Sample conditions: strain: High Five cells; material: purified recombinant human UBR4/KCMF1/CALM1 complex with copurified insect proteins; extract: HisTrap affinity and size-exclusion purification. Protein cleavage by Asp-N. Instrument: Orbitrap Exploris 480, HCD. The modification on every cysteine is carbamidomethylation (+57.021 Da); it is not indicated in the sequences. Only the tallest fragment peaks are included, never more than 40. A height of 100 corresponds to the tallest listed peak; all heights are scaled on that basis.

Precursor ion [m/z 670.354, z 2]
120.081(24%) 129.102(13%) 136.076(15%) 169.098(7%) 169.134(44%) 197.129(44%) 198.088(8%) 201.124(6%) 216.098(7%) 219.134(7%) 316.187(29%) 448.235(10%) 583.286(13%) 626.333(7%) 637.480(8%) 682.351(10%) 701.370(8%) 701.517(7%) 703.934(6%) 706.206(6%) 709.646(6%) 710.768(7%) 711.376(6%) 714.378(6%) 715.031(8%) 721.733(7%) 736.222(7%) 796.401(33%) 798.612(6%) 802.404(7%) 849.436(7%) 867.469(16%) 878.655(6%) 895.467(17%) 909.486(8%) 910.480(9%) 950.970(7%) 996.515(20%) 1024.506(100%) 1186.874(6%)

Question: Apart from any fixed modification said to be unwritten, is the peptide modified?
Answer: No, none.

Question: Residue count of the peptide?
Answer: The peptide has 12 residues.

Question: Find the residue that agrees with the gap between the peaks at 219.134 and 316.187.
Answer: Measured gap 97.053 versus residue mass 97.053: a match to proline (P).

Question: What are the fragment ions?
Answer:
201.124: y2-H2O
219.134: y2
316.187: y3
448.235: b8++
583.286: b5
682.351: b6
796.401: b7
867.469: a8
895.467: b8
996.515: a9
1024.506: b9

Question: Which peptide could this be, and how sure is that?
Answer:
- DVRPDVNVEPVT (90%)

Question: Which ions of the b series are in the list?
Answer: b5, b6, b7, b8 and b9.

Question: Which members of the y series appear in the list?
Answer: y2 and y3.